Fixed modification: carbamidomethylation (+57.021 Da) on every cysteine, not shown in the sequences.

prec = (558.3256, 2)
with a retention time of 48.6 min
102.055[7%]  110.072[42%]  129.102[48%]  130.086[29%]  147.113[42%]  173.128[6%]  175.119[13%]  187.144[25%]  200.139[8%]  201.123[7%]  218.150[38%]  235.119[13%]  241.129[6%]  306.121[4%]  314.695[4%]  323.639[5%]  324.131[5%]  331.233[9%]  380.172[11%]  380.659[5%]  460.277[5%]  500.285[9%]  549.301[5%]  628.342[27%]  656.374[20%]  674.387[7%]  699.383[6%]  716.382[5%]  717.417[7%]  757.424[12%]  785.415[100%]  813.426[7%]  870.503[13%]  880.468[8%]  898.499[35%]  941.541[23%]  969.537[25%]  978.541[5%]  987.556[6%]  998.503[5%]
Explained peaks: y1 147.11 | y2 218.15 | y3 331.23 | y4 460.28 | b4 500.29 | b6 656.37 | b7 785.42 | b8 898.50 | b9 969.54 | y1-H2O 129.10 | y1-NH3 130.09 | y2-H2O 200.14 | y2-NH3 201.12 | b2-NH3 241.13 | a7 757.42 | a8 870.50 | a9 941.54 | immonium E 102.06
Candidate sequences: {"TRIEGVELAK": "99%"}
PTMs: none; Molecular formula: C48H86N14O16; Mass error: +1.8 ppm; Source protein: SPFH/Band 7/PHB domain protein (HCBAA847_1354, A0AAI8MNK7); Protein positions: 271-280; Taxon: Helicobacter cinaedi; Neutral mass: 1114.637 Da; Stretches of unproven order: T1-E4, G5-V6

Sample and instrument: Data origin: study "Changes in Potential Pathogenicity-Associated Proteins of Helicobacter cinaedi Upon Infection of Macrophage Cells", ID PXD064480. Sample organism: Helicobacter cinaedi CCUG 18818 = ATCC BAA-847. The protease used was trypsin. The instrument was Q Exactive HF.